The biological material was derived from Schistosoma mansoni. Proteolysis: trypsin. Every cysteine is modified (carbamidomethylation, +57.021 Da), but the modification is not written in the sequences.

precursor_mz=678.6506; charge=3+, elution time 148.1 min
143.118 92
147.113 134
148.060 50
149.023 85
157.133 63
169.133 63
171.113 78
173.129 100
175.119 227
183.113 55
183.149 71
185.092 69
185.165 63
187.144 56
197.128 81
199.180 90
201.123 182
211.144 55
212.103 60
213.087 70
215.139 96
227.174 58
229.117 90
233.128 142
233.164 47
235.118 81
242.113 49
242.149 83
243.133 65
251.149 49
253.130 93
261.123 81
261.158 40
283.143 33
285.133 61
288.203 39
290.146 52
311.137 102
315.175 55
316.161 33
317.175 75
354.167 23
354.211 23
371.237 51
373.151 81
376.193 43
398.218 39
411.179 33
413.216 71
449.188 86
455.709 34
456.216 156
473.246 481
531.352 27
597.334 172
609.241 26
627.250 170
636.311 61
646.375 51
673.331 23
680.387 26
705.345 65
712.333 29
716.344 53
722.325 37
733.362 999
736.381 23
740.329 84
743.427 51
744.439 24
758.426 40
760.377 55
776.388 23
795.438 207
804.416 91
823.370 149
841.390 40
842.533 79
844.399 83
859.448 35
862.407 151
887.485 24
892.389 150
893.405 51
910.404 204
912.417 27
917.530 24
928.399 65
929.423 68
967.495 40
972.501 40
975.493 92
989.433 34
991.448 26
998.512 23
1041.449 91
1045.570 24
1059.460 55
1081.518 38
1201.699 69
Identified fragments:
* 175.119 = y1 +R
* 376.193 = y4 +SGG
* 473.246 = y5 +P
* 636.311 = y6 +Y
* 733.362 = y7 +P
* 862.407 = y8 +E
* 975.493 = y9 +L
* 411.179 = b3 +HSW
* 627.250 = b5 +TD
* 740.329 = b6 +L
* 841.390 = b7 +T
* 928.399 = b8 +S
* 1059.460 = b9 +M
* 456.216 = y5-17
* 716.344 = y7-17
* 844.399 = y8-18
* 609.241 = b5-18
* 722.325 = b6-18
* 823.370 = b7-18
* 910.404 = b8-18
* 455.709 = b8-18^2
* 1041.449 = b9-18
* 185.092 = internal PS
* 187.144 = internal LT-28
* 197.128 = internal LT-18
* 201.123 = internal DL-28
* 215.139 = internal LT
* 229.117 = internal DL
* 233.128 = internal PY-28
* 242.113 = internal PSG
* 243.133 = internal LE
* 261.123 = internal PY
Rank 1: HSWTDLTSMLEPYPSGGR
Chance of being right: 0.99
Modifications: none | Formula: C89H132N24O29S | Explained intensity: 51% | Bonds covered: 12 of 17 | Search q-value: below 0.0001 | Order not shown by the fragments: H1-W3, T4-D5, S15-G17